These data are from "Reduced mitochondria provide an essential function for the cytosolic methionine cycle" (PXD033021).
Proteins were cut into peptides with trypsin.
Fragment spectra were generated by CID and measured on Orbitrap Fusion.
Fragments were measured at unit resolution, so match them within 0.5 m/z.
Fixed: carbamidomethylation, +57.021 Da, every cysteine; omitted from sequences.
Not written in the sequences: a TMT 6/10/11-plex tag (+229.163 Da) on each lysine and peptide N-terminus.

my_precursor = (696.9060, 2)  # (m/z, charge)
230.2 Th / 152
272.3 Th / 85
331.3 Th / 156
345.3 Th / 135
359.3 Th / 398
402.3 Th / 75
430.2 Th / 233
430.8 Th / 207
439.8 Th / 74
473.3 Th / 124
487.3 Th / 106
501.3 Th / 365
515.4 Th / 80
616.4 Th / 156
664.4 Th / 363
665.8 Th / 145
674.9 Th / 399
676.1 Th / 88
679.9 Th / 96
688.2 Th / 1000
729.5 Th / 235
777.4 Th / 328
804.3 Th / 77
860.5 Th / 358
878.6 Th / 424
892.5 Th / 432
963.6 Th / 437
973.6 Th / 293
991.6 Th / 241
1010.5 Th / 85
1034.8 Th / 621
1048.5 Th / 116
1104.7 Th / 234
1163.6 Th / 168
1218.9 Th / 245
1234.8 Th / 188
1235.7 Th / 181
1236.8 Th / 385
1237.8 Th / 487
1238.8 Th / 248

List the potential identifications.
EAAYLTILNR
Posterior probability: 0.99
Also possible: none close

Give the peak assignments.
331.3: a1
359.3: b1
430.2: b2
439.8: b6++
473.3: a3 or y8-H2O++
501.3: b3
515.4: y4
616.4: y5
664.4: b4
688.2: precursor-H2O++
729.5: y6
777.4: b5
860.5: b6-H2O
878.6: b6
892.5: y7
963.6: y8
973.6: b7-H2O
991.6: b7
1034.8: y9
1104.7: b8

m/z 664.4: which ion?
That's b4 at m/z 664.4, in other words the first 4 residues (EAAY), charge 1+.

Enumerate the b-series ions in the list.
b1, b2, b3, b4, b5, b6, b7 and b8.

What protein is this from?
F-box domain-containing protein (PAPYR_6059, A0ABQ8UL77), residues 37 to 46.

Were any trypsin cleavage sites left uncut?
Missed sites: 0.